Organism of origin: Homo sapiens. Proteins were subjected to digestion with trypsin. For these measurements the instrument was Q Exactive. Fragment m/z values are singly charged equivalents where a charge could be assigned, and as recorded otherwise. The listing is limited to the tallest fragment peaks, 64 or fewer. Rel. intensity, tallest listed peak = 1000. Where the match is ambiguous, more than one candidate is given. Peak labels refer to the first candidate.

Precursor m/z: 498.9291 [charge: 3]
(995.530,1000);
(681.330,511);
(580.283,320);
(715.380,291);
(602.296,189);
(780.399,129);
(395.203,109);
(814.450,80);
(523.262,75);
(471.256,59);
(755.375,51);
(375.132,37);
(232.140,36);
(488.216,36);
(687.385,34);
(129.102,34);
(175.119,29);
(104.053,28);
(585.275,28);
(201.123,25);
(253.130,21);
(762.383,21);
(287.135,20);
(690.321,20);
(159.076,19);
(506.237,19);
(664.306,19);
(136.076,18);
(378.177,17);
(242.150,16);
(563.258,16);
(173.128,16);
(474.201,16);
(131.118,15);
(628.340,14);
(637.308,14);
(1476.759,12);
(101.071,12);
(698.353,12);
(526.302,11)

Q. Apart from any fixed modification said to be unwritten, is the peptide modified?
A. No, nothing to report.

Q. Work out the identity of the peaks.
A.
imm(Q) 101.071
imm(M) 104.053
imm(Y) 136.076
int TG 159.076
int VT-CO 173.128
y1 175.119
int VT 201.123
y2 232.140
int TGQ 287.135
int NEM 375.132
y3-NH3 378.177
y3 395.203
b4 471.256
int VNEM 474.201
int NEMI 488.216
y4-NH3 506.237
y4 523.262
y5-NH3 563.258
y5 580.283
b5-NH3 585.275
b5 602.296
y6-NH3 664.306
y6 681.330
a6 687.385
b6-NH3 698.353
b6 715.380
y7-H2O 762.383
y7 780.399
b7 814.450

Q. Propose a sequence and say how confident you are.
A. KVNEMIVTGQYGR, 99%

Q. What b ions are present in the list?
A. b4, b5, b6 and b7.